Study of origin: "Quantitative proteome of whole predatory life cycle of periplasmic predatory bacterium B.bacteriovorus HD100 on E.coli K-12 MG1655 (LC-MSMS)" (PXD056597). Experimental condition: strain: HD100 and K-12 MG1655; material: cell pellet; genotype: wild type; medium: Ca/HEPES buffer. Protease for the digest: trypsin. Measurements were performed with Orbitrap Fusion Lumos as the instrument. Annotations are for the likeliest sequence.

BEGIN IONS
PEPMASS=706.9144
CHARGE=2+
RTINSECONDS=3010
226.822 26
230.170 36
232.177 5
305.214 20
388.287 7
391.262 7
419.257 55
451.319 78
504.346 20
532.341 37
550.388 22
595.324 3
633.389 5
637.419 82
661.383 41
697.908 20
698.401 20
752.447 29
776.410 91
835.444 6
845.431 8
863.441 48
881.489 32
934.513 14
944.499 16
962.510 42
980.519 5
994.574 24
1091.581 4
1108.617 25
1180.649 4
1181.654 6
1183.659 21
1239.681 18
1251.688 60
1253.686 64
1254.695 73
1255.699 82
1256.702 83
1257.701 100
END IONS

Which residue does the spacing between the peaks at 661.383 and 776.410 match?
They sit 115.027 apart, and that matches aspartate (D) (residue mass 115.027).

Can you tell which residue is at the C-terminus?
That is lysine (K).

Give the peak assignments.
305.214 = intact tag, 391.262 = a1+, 419.257 = b1+, 451.319 = y1+, 504.346 = a2+, 532.341 = b2+, 550.388 = y2+, 633.389 = a3+, 637.419 = y3+, 661.383 = b3+, 697.908 = prec-H2O++, 698.401 = prec-NH3++, 752.447 = y4+, 776.410 = b4+, 835.444 = a5+, 845.431 = b5-H2O+, 863.441 = b5+, 881.489 = y5+, 934.513 = a6+, 944.499 = b6-H2O+, 962.510 = b6+, 994.574 = y6+

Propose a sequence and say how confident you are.
[TMTpro]-NIEDSVK[TMTpro]
Chance of being right: 99%

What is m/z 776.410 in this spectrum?
It is b4+ at m/z 776.410: the first 4 residues (NIED), charge 1+.